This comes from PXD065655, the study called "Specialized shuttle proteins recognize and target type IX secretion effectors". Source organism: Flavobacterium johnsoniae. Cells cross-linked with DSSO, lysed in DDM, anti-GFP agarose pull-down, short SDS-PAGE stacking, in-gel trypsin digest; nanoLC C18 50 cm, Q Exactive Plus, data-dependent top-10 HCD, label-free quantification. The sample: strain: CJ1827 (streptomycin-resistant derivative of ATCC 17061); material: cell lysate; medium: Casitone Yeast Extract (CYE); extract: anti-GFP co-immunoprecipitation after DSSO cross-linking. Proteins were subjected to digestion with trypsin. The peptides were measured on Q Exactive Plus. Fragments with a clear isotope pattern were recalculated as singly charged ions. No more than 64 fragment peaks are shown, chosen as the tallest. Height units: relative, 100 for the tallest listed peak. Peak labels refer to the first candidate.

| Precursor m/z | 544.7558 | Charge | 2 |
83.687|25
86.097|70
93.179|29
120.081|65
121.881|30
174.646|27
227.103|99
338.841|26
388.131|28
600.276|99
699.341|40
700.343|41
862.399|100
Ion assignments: immonium F at 120.081, b2 at 227.103, y4 at 600.276, y5 at 699.341, y6 at 862.399
ID: PEYVDYFR
Assignment confidence: 0.80
Observed mass: 1087.497 Da